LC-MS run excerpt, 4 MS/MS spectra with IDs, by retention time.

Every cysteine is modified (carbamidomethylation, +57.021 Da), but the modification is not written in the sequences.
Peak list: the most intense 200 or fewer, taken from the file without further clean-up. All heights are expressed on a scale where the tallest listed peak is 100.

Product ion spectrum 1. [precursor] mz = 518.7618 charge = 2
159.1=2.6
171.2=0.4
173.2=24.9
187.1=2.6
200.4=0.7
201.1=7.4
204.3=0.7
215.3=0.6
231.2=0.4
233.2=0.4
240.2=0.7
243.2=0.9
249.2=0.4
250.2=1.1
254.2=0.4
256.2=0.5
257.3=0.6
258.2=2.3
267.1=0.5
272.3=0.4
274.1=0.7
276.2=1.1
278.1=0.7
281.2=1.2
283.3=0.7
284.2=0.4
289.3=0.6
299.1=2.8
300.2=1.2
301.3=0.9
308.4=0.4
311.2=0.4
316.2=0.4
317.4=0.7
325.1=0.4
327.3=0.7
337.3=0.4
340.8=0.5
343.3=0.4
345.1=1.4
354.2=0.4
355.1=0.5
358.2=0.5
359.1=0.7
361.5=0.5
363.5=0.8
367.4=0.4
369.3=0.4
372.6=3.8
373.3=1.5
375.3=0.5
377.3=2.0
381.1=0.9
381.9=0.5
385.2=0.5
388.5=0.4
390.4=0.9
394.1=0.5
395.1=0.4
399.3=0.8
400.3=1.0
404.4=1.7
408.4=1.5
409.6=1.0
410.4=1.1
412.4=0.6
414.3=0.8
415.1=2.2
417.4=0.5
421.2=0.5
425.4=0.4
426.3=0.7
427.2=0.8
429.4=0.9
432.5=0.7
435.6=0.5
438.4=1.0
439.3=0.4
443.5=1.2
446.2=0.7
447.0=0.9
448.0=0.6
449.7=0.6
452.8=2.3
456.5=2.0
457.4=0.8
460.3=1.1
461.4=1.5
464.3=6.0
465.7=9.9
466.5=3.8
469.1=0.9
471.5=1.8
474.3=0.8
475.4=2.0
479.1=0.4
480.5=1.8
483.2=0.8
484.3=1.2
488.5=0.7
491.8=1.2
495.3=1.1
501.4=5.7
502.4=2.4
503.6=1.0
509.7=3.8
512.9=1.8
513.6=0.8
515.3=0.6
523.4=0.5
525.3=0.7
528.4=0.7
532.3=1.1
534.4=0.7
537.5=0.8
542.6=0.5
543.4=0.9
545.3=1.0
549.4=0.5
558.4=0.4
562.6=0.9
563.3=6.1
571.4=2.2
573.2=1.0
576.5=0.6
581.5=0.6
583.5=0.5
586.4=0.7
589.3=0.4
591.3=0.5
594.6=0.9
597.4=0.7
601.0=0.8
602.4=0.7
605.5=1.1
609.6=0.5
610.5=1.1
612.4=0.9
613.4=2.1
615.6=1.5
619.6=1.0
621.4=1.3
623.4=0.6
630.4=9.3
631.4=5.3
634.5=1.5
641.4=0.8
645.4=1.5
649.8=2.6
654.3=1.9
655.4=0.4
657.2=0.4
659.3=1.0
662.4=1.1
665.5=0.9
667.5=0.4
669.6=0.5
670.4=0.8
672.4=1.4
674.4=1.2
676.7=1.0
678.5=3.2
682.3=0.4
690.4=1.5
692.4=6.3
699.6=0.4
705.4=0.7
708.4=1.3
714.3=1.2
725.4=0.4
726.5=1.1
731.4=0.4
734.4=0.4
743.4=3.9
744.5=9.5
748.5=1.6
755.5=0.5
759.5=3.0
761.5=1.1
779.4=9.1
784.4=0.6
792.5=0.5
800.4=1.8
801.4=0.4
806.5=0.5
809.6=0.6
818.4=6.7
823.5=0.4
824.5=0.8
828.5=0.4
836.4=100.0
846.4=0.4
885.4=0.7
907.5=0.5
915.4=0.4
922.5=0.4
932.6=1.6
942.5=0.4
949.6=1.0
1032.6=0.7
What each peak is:
y_4: 464.3
y_5 +V: 563.3
y_6 +E: 692.4
y_7 +S: 779.4
y_8 +G: 836.4
b_2 +SL: 201.1
y_8-H2O: 818.4
b_8-H2O: 743.4
b_8-NH3: 744.5
a_2: 173.2
precursor-H2O++: 509.7
Putative peptide: SLGSEVSTEK - near certain, 99%
Calculated monoisotopic mass: 1035.5084 Da; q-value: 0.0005

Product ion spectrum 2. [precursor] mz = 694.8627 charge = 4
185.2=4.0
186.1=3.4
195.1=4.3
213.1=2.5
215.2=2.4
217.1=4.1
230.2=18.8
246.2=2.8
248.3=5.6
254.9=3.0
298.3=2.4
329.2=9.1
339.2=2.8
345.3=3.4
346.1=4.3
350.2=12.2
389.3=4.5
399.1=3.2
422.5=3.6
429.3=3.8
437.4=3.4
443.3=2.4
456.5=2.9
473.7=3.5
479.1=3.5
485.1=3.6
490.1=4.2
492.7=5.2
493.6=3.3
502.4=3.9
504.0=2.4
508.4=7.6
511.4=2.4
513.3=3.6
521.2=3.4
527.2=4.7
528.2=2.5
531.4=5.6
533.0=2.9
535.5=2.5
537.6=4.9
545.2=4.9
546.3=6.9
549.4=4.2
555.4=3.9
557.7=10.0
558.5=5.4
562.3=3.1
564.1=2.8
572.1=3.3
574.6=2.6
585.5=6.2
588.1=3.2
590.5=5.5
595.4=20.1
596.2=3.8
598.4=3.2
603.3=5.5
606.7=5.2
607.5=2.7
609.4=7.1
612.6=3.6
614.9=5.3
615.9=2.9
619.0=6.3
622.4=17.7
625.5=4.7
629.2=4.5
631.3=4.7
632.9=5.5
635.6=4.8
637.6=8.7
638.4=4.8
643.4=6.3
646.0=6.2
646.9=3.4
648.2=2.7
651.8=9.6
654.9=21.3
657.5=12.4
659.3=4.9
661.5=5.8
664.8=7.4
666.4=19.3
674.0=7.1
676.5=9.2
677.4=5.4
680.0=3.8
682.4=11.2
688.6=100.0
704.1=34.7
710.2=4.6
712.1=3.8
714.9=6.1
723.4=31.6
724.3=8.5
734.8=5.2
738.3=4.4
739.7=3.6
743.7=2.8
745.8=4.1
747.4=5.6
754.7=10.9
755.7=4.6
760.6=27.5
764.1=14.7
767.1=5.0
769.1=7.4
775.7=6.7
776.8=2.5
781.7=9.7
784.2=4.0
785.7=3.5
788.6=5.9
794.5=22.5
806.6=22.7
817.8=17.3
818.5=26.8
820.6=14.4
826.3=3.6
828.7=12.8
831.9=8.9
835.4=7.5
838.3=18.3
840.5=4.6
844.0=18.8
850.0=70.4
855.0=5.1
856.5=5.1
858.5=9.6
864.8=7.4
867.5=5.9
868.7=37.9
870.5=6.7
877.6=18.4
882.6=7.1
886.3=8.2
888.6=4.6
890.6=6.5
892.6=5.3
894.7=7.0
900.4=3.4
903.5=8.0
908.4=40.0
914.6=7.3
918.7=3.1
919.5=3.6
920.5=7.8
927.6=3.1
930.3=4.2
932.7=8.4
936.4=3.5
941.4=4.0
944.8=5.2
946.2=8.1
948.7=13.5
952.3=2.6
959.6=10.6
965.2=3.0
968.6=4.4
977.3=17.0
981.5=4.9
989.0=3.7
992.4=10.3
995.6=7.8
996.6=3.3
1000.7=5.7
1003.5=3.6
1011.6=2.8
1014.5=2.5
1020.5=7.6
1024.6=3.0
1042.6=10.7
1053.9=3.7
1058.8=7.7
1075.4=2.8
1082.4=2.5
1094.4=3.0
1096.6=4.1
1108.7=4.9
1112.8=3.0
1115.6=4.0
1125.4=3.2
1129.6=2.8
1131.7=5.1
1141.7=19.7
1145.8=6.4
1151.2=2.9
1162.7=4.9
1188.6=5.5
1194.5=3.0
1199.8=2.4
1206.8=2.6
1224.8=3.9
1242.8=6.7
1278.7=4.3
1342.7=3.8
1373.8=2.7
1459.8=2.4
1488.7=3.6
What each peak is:
y_2 +AR: 246.2
y_3 +V: 345.3
y_4 +Y: 508.4
y_5 +S: 595.4
y_6 +A: 666.4
y_7 +G: 723.4
y_8 +A: 794.5
y_9 +N: 908.4
y_11 +SL: 1108.7
y_13 +SM(+15.99): 1342.7
y_18++: 946.2
y_24+++: 817.8
y_25+++ +P: 850.0
b_2 +TQ: 230.2
b_11: 1096.6
b_12 +K: 1224.8
b_19++: 992.4
y_16-H2O++: 831.9
a_9: 858.5
y_7 M+1: 724.3
Putative peptide: TQPSGSAKEPIKPLSM(+15.99)SLNAGASYVAR - near certain, 99%
Calculated monoisotopic mass: 2775.4225 Da; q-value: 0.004

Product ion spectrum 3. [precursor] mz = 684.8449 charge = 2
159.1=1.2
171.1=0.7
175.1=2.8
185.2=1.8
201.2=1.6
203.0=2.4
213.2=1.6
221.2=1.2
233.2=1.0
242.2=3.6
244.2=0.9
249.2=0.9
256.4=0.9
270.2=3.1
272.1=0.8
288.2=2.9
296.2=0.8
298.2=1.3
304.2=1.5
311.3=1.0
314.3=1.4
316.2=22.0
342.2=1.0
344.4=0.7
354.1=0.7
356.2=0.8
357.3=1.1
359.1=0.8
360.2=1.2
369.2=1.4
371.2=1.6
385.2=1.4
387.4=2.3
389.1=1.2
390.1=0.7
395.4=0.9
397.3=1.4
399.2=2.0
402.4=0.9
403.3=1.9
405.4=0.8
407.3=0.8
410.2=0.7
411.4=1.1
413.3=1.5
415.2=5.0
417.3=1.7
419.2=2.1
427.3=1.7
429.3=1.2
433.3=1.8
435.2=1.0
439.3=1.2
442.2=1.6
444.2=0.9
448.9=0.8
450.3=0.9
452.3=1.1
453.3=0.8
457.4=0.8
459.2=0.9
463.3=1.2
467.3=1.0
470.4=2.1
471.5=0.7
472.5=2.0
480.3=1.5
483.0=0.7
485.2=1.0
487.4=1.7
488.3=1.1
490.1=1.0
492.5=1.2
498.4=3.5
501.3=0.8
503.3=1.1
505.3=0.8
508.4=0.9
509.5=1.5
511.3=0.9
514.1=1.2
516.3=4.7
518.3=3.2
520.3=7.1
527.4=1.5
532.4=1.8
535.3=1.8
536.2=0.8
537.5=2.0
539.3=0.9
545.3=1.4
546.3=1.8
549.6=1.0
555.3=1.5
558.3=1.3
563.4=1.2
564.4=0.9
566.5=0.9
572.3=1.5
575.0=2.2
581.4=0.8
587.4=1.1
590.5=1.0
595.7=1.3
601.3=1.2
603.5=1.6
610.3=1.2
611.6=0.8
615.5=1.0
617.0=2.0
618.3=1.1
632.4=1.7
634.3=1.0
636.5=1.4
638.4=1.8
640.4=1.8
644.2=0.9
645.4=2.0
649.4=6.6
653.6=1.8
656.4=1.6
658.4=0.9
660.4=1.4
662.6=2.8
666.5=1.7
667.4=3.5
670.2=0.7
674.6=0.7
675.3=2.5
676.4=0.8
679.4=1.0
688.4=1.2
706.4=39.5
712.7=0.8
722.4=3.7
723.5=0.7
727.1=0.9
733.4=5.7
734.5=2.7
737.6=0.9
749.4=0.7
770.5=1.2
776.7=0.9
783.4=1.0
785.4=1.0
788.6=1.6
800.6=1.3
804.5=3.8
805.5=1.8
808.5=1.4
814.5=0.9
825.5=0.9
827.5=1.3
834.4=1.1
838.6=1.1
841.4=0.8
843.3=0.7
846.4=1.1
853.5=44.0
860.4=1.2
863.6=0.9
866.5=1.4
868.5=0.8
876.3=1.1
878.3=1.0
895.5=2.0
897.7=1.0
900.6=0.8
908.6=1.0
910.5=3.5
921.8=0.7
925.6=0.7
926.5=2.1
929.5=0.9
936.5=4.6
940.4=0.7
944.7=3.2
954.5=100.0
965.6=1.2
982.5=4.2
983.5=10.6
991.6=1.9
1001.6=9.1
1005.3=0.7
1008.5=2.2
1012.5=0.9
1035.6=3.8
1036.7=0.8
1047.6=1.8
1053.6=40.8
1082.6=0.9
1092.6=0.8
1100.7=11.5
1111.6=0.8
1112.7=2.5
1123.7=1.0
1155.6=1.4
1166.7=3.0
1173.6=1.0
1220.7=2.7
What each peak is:
y_3 +MLR: 419.2
y_4 +T: 520.3
y_5 +E: 649.4
y_6 +G: 706.4
y_7 +F: 853.5
y_8 +T: 954.5
y_9 +V: 1053.6
y_10 +I: 1166.7
b_2 +SD: 203.0
b_3 +I: 316.2
b_4 +V: 415.2
b_5 +T: 516.3
y_2-H2O: 270.2
y_8-H2O: 936.5
y_9-H2O: 1035.6
b_5-H2O: 498.4
a_4: 387.4
y_9-H2O M+1: 1036.7
Putative peptide: SDIVTFGETMLR - near certain, 99%
Calculated monoisotopic mass: 1367.6755 Da; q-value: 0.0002

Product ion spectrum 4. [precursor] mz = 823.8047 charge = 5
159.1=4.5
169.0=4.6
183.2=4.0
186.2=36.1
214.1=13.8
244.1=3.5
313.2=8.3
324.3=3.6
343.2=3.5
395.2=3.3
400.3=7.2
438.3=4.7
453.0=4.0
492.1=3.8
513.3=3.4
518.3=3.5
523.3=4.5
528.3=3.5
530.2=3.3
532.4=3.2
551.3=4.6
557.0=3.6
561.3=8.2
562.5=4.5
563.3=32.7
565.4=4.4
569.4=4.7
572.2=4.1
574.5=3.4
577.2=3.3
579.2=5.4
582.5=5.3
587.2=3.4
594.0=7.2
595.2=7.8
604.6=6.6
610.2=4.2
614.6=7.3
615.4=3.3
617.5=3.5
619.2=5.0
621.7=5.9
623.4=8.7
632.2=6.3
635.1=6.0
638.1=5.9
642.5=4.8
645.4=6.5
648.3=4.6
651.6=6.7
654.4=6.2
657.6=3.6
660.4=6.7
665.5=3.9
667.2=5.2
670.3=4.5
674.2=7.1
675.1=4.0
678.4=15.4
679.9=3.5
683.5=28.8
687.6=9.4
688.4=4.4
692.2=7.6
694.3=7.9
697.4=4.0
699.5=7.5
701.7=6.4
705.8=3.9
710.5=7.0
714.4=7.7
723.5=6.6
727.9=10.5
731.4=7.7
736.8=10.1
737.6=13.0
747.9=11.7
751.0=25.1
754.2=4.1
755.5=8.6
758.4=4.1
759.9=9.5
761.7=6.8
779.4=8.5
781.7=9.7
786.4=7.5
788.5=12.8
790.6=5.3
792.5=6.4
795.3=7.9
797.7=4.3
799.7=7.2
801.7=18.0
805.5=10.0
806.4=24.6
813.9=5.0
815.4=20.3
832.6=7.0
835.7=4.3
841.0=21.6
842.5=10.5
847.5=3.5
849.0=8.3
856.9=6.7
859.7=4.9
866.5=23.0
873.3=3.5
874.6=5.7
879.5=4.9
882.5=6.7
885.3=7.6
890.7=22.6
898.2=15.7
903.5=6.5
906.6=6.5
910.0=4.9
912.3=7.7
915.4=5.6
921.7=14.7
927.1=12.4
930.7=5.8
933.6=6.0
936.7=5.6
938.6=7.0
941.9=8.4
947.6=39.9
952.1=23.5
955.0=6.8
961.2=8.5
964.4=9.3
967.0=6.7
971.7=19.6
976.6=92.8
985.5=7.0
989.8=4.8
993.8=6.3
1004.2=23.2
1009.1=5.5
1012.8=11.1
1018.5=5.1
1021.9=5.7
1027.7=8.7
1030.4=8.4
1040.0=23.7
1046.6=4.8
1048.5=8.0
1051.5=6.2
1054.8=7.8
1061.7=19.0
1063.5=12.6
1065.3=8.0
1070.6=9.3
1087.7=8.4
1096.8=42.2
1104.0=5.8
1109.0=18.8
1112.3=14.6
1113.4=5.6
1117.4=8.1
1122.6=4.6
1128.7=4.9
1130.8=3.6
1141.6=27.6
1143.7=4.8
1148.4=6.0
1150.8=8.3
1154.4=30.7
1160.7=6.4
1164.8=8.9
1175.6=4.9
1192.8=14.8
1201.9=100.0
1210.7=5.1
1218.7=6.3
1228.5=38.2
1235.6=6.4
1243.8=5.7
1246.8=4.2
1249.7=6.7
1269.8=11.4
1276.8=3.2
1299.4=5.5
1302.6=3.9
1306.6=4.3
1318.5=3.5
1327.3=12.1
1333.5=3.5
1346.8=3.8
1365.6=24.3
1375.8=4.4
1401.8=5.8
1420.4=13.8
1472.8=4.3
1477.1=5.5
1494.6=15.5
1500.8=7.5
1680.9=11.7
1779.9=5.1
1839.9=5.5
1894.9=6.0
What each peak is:
y_3 +PAR: 343.2
y_4 +G: 400.3
y_5 +Y: 563.3
y_6 +D: 678.4
y_7 +H: 815.4
y_9 +YY: 1141.6
y_10 +S: 1228.5
y_11 +H: 1365.6
y_11++: 683.5
y_12 +E: 1494.6
y_12++: 747.9
y_13 +W: 1680.9
y_13++: 841.0
y_14 +V: 1779.9
y_14++: 890.7
y_17++ +ALD: 1040.0
y_18++ +L: 1096.8
y_20++ +PI: 1201.9
y_20+++: 801.7
y_22+++ +GH: 866.5
y_23++ +G: 1327.3
y_24++ +W: 1420.4
y_24+++: 947.6
y_27+++ +GAI: 1027.7
y_28+++ +Q: 1070.6
y_30+++ +HD: 1154.4
b_2 +NV: 214.1
b_3 +V: 313.2
b_7: 792.5
b_12: 1276.8
b_25++: 1375.8
y_6-H2O: 660.4
y_18-H2O++: 1087.7
y_20-H2O++: 1192.8
b_4-NH3: 395.2
b_9-NH3: 1018.5
a_2: 186.2
imm. W: 159.1
Putative peptide: NVVVDKHDQGAIWGGHPILALDVWEHSYYHDYGPAR - near certain, 99%
Calculated monoisotopic mass: 4113.9874 Da; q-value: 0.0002

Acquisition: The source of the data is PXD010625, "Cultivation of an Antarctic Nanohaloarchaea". Cell pellet bead-beaten in RIPA buffer; proteins separated on 3-8% Tris-acetate gel, silver-stained, sliced by size range, reduced, alkylated, trypsin-digested in gel; nanoLC-MS/MS on Orbitrap Fusion Lumos. Recorded for this sample: run type: fraction series; organism: Candidatus Nanohaloarchaeum antarcticus with Halorubrum lacusprofundi (enrichment co-culture); material: cells (whole cell protein extract); extract: SDS-PAGE gel slice, in-gel trypsin digest; fraction: gel slice below 52 kDa. Enzyme used for proteolysis: trypsin. Instrument | Orbitrap Fusion Lumos. Low-resolution MS/MS; allow 0.5 m/z on fragment masses.